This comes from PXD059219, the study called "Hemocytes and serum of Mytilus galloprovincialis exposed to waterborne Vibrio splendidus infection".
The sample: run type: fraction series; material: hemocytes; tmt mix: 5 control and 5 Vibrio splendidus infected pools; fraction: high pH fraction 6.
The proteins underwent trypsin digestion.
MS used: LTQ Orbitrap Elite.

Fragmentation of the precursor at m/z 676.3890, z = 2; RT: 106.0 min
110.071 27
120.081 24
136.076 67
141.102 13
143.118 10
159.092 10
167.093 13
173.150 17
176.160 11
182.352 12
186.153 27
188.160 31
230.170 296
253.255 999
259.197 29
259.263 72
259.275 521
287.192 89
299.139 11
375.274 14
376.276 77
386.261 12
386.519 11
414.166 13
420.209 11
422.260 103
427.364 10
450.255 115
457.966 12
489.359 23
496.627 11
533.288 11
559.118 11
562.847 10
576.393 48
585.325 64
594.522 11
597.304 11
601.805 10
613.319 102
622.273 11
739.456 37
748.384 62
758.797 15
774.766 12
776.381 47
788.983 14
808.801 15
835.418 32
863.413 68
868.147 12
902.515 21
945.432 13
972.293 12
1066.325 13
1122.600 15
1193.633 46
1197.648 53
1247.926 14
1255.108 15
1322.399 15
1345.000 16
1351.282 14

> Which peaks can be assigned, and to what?
136.076 [imm Y], 230.170 [cleaved tag], 259.197 [a1], 287.192 [b1], 376.276 [y1], 414.166 [internal-YYS], 422.260 [a2], 450.255 [b2], 489.359 [y2], 576.393 [y3], 585.325 [a3], 613.319 [b3], 739.456 [y4], 748.384 [a4], 776.381 [b4], 835.418 [a5], 863.413 [b5], 902.515 [y5]

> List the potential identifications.
[+229.1629]-GYYYSLK[+229.1629]
Estimated probability: 0.99